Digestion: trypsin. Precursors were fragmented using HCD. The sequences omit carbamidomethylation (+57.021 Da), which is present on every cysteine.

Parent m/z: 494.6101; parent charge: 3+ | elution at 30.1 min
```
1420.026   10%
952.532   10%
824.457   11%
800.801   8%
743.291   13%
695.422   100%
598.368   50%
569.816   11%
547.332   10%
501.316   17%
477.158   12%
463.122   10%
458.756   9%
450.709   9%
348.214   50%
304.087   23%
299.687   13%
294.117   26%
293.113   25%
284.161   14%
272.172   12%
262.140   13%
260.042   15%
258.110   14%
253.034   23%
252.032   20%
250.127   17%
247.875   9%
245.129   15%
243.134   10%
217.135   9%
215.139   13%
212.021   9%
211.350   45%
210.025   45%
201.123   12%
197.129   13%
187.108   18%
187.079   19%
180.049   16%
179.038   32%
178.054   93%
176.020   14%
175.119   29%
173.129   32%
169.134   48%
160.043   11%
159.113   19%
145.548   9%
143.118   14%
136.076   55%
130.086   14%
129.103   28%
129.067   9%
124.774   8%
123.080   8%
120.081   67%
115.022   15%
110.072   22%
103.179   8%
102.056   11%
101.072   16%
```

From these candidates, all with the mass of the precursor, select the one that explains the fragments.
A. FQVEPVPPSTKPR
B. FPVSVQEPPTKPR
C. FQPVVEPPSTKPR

B (FPVSVQEPPTKPR). b and y ions that find a matching peak: 3 for A, 11 for B and 3 for C.

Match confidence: 0.99
Matched peaks:
101.072 immonium Q
102.056 immonium E
120.081 immonium F
175.119 y1
217.135 a2
245.129 b2
272.172 y2
284.161 PVS internal
299.687 y5(2+)
348.214 y6(2+)
501.316 y4
569.816 y10(2+)
598.368 y5
695.422 y6
824.457 y7
952.532 y8